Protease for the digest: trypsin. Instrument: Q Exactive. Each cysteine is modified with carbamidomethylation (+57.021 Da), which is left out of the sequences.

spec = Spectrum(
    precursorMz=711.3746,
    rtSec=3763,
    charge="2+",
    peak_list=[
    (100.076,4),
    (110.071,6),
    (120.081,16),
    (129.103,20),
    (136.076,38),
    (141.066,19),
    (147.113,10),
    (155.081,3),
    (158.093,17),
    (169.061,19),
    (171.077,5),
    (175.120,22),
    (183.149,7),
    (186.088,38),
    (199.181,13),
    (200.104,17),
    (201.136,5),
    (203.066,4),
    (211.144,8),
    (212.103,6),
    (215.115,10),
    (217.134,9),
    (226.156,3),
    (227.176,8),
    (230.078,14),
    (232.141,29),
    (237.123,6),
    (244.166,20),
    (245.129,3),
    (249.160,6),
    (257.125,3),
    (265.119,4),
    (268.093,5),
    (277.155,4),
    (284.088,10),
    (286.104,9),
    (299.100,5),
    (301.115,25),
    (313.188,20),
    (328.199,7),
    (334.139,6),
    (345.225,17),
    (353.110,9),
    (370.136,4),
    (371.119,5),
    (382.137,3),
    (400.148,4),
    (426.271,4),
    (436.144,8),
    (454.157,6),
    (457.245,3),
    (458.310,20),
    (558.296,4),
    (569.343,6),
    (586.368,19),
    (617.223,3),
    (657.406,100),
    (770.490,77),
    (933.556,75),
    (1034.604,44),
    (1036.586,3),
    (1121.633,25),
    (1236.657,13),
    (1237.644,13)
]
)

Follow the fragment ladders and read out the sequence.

The precursor ion (m/z 711.3746, charge 2+) has a neutral mass of 1420.735 Da.

y series read C-terminus first; origin at water plus a proton (19.018):
y1 175.120: +156.102 = R
y2 232.141: +57.021 = G
y3 345.225: +113.084 = L/I
y4 458.310: +113.085 = L/I
y5 586.368: +128.058 = Q
y6 657.406: +71.038 = A
y7 770.490: +113.084 = L/I
y8 933.556: +163.066 = Y
y9 1034.604: +101.048 = T
y10 1121.633: +87.029 = S
y11 1236.657: +115.024 = D
End of the y ladder to MH+: 185.08 = possibly A + N, or G + Q (order not shown)

Reading from the N-terminal end, the b series starts at a proton (1.007):
b2 186.088: +185.081 = possibly A + N, or G + Q (order not shown)
b3 301.115: +115.027 = D

From these steps alone: [185.081]DSTYLAQLLGR. L is written for L/I.

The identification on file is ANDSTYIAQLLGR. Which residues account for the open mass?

- AN: calculated 185.080, observed 185.081
The peptide's calculated mass is 1420.731 Da.

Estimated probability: 99%
Fragment assignments: 175.120: y1 | 232.141: y2 | 345.225: y3 | 458.310: y4 | 586.368: y5 | 657.406: y6 | 770.490: y7 | 933.556: y8 | 1034.604: y9 | 1121.633: y10 | 1236.657: y11 | 186.088: b2 | 301.115: b3 | 215.115: y2-NH3 | 328.199: y3-NH3 | 569.343: y5-NH3 | 169.061: b2-NH3 | 284.088: b3-NH3 | 370.136: b4-H2O | 371.119: b4-NH3 | 158.093: a2 | 199.181: internal LL-CO | 200.104: internal AQ | 203.066: internal DS | 227.176: internal LL | 230.078: internal ND | 237.123: internal TY-CO | 249.160: internal YI-CO | 265.119: internal TY | 277.155: internal YI | 313.188: internal IAQ | 426.271: internal IAQL | 136.076: imm. Y